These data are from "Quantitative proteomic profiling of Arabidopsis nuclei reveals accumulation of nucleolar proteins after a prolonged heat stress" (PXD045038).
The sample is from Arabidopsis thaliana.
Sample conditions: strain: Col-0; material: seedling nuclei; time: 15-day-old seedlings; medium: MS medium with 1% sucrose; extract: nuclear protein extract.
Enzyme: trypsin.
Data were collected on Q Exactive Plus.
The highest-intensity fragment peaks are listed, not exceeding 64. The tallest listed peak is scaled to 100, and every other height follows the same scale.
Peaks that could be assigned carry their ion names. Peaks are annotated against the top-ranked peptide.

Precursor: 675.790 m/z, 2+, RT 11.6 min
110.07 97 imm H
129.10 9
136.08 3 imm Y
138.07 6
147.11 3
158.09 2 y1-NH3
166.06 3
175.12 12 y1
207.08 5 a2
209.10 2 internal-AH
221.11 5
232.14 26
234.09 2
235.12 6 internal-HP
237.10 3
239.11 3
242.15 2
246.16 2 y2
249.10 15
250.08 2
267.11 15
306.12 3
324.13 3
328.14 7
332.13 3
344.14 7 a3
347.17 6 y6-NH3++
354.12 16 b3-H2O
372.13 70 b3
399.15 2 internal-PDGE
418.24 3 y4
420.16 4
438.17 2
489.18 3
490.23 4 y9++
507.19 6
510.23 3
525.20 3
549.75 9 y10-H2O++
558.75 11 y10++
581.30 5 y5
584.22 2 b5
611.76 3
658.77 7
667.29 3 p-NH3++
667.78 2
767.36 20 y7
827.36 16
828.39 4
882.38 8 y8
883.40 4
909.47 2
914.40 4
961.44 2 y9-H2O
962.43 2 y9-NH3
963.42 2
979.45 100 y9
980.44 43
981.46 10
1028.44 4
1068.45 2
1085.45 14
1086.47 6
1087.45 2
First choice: M(+31.99)AHPDGEYATAR 85%
Mods: dioxidation on M1
Elemental formula: C55H83N17O21S
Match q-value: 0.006
Measured neutral mass: 1349.565 Da
Residues whose order the peaks leave open: M1-A2, G6-E7, A9-T10